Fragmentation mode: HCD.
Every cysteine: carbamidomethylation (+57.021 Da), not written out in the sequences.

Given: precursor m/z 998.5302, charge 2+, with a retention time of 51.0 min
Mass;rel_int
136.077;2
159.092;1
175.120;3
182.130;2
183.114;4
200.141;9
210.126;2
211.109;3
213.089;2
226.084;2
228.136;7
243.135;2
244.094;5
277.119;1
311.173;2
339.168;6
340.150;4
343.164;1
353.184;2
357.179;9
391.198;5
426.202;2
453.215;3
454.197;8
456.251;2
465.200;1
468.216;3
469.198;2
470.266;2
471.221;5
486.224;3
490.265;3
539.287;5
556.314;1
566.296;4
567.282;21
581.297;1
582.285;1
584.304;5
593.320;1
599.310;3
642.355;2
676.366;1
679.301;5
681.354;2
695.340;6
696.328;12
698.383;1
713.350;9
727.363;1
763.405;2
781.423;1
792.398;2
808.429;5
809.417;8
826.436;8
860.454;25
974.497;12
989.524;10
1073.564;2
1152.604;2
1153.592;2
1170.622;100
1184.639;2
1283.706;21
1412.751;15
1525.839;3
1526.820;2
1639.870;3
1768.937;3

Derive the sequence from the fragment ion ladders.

Charge 2+ and m/z 998.5302 put the neutral mass of the precursor at 1995.046 Da.

With water plus a proton (19.018) as the starting point, the y ladder from the C-terminus reads:
y1 175.120: +156.102 = R
y3 391.198: +216.078 = tentatively D + T, or E + S, order unknown
y4 490.265: +99.067 = V
y6 676.366: +186.101 = tentatively S + V, order unknown
y7 763.405: +87.039 = S
y8 860.454: +97.049 = P
y9 974.497: +114.043 = N
y10 1073.564: +99.067 = V
y11 1170.622: +97.058 = P
y12 1283.706: +113.084 = L/I
y13 1412.751: +129.045 = E
y14 1525.839: +113.088 = L/I
y15 1639.870: +114.031 = N
Beyond the last y ion, up to the whole peptide (MH+): 356.18 = residues left unassigned

b series, read from the N-terminus, beginning at a proton (1.007):
b2 228.136: +227.129 = tentatively A + R, or L/I + N, or Q + V, order unknown
b3 357.179: +129.043 = E
b4 471.221: +114.042 = N
b5 584.304: +113.083 = L/I
b6 713.350: +129.046 = E
b7 826.436: +113.086 = L/I

Combined: {227.129}ENLELPVNPS{186.101}V{216.078}R. These steps give only the mass of each gap. L = Leu or Ile.

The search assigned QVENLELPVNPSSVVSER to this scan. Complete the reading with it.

227.129 Da is QV, whose residues add up to 227.127.
186.101 Da is SV, whose residues add up to 186.100.
216.078 Da is SE, whose residues add up to 216.075.
Peptide mass: 1995.027 Da (calculated).

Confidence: very strong, 99%
Interpreted peaks:
175.120: y1
200.141: a2
210.126: b2-H2O
211.109: b2-NH3
226.084: EN-H2O internal
228.136: b2
243.135: LE internal
244.094: EN internal
311.173: PVN internal
339.168: b3-H2O
340.150: b3-NH3
343.164: VEN internal
357.179: b3
391.198: y3
453.215: b4-H2O
454.197: b4-NH3
456.251: VENL internal
470.266: NLEL internal
471.221: b4
486.224: ENLE internal
490.265: y4
556.314: a5
566.296: b5-H2O
567.282: b5-NH3
584.304: b5
642.355: y12 2+
676.366: y6
695.340: b6-H2O
696.328: b6-NH3
713.350: b6
763.405: y7
808.429: b7-H2O
809.417: b7-NH3
826.436: b7
860.454: y8
974.497: y9
989.524: parent-H2O 2+
1073.564: y10
1152.604: y11-H2O
1153.592: y11-NH3
1170.622: y11
1283.706: y12
1412.751: y13
1525.839: y14
1639.870: y15
1768.937: y16